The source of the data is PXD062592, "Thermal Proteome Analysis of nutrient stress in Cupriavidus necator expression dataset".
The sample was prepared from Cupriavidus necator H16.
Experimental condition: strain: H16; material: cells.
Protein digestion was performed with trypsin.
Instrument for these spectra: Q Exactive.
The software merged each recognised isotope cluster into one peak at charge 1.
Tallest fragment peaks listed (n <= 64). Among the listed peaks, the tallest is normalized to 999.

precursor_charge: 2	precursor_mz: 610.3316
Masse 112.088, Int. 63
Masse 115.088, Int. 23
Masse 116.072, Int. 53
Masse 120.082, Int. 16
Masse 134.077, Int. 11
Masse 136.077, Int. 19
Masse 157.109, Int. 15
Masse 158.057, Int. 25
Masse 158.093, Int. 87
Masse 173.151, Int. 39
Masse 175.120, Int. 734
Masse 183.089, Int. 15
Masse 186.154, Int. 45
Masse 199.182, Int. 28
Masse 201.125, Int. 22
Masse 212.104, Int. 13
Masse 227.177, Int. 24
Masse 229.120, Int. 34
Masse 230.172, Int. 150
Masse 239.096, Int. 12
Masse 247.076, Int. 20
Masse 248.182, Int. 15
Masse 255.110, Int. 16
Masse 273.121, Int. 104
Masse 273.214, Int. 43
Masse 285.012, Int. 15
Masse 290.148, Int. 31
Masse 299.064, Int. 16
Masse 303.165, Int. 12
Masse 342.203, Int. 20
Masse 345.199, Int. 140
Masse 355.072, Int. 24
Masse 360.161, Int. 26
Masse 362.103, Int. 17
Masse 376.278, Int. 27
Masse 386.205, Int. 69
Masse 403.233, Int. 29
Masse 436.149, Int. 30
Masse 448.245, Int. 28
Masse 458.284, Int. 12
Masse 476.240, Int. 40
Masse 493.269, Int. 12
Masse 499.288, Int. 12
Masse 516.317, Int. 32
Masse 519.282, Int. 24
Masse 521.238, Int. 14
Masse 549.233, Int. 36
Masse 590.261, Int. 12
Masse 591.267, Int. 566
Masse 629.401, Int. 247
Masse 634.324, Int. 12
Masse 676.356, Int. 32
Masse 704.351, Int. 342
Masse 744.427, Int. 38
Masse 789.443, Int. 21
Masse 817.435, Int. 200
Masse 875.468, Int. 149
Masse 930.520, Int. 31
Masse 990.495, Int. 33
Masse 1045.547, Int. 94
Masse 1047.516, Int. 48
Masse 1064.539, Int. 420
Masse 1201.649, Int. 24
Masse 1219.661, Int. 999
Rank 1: (tmt)-DMDIILDR
Estimated confidence: 99%
Other possibilities: none found
Calculated mass: 1218.6481 Da
Mass error: +0.4 ppm
Backbone bonds with an ion: 7 of 7
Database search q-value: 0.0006
Species: Cupriavidus necator
What each peak is:
Masse 112.088, Int. 63 imm R-NH3
Masse 115.088, Int. 23 unknown
Masse 116.072, Int. 53 unknown
Masse 120.082, Int. 16 unknown
Masse 134.077, Int. 11 unknown
Masse 136.077, Int. 19 unknown
Masse 157.109, Int. 15 y1-H2O
Masse 158.057, Int. 25 unknown
Masse 158.093, Int. 87 y1-NH3
Masse 173.151, Int. 39 unknown
Masse 175.120, Int. 734 y1
Masse 183.089, Int. 15 unknown
Masse 186.154, Int. 45 unknown
Masse 199.182, Int. 28 internal-II-CO
Masse 201.125, Int. 22 internal-DI-CO
Masse 212.104, Int. 13 unknown
Masse 227.177, Int. 24 internal-II
Masse 229.120, Int. 34 internal-DI
Masse 230.172, Int. 150 tag ion
Masse 239.096, Int. 12 unknown
Masse 247.076, Int. 20 internal-MD
Masse 248.182, Int. 15 unknown
Masse 255.110, Int. 16 unknown
Masse 273.121, Int. 104 y2-NH3
Masse 273.214, Int. 43 unknown
Masse 285.012, Int. 15 unknown
Masse 290.148, Int. 31 y2
Masse 299.064, Int. 16 unknown
Masse 303.165, Int. 12 unknown
Masse 342.203, Int. 20 internal-DII
Masse 345.199, Int. 140 b1
Masse 355.072, Int. 24 unknown
Masse 360.161, Int. 26 internal-MDI
Masse 362.103, Int. 17 unknown
Masse 376.278, Int. 27 unknown
Masse 386.205, Int. 69 y3-NH3
Masse 403.233, Int. 29 y3
Masse 436.149, Int. 30 unknown
Masse 448.245, Int. 28 a2
Masse 458.284, Int. 12 unknown
Masse 476.240, Int. 40 b2
Masse 493.269, Int. 12 unknown
Masse 499.288, Int. 12 y4-NH3
Masse 516.317, Int. 32 y4
Masse 519.282, Int. 24 unknown
Masse 521.238, Int. 14 unknown
Masse 549.233, Int. 36 unknown
Masse 590.261, Int. 12 unknown
Masse 591.267, Int. 566 b3
Masse 629.401, Int. 247 y5
Masse 634.324, Int. 12 unknown
Masse 676.356, Int. 32 a4
Masse 704.351, Int. 342 b4
Masse 744.427, Int. 38 y6
Masse 789.443, Int. 21 a5
Masse 817.435, Int. 200 b5
Masse 875.468, Int. 149 y7
Masse 930.520, Int. 31 b6
Masse 990.495, Int. 33 unknown
Masse 1045.547, Int. 94 b7
Masse 1047.516, Int. 48 unknown
Masse 1064.539, Int. 420 unknown
Masse 1201.649, Int. 24 unknown
Masse 1219.661, Int. 999 precursor